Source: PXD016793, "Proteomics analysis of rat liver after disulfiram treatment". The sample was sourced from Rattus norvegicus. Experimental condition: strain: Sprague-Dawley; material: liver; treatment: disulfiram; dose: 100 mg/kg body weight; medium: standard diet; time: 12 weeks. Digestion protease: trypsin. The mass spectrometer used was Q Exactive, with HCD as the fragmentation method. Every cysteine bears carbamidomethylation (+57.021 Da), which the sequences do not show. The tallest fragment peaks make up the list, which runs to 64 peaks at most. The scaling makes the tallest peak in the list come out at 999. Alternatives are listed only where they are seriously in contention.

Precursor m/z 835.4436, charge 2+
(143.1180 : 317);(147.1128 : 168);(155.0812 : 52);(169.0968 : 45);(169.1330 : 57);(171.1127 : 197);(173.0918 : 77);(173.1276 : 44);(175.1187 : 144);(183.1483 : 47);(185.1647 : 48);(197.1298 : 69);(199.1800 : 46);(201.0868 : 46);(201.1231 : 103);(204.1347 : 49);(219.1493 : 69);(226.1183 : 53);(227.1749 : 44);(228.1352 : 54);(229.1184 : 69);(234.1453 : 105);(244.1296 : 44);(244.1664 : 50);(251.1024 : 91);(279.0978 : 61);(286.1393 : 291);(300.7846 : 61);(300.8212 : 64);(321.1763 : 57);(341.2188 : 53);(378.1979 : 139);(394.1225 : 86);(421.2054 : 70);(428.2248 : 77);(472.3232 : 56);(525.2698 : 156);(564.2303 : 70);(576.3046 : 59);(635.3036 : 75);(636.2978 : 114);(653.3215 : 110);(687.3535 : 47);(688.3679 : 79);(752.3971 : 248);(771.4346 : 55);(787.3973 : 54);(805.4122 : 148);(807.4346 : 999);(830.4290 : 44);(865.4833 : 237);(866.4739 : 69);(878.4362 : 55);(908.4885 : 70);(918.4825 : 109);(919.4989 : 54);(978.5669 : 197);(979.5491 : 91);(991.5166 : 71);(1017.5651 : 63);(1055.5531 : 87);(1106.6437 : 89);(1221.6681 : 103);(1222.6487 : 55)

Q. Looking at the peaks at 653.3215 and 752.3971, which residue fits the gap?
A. The step is 99.0756; valine (V) has residue mass 99.0684 and matches it.

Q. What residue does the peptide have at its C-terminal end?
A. That is lysine (K).

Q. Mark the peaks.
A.
| m/z | ion |
|---|---|
| 143.12 | a2 |
| 147.11 | y1 |
| 171.11 | b2 |
| 199.18 | int LI-CO |
| 201.12 | int ID-CO |
| 227.17 | int LI |
| 228.14 | int VQ |
| 229.12 | int ID |
| 234.15 | y2 |
| 244.13 | int DK |
| 251.10 | int DY-CO |
| 279.10 | int DY |
| 286.14 | b3 |
| 321.18 | y3 |
| 341.22 | int IVQ |
| 378.20 | y4 |
| 394.12 | int DYD |
| 525.27 | y5 |
| 564.23 | b5 |
| 635.30 | y6-H2O |
| 636.30 | y6-NH3 |
| 653.32 | y6 |
| 752.40 | y7 |
| 787.40 | b7-H2O |
| 805.41 | b7 |
| 865.48 | y8 |
| 918.48 | b8 |
| 978.57 | y9 |
| 1017.57 | b9 |
| 1106.64 | y10 |
| 1221.67 | y11 |

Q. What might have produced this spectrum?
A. GIDYDKLIVQFGSSK (confident, 99%)

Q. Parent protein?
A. Tryptophan--tRNA ligase, cytoplasmic (Wars1, Q6P7B0), residues 101 to 115 (not unique: other genes encoding it, 1).

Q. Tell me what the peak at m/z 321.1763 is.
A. m/z 321.1763 is y3: the last 3 residues (SSK), charge 1+.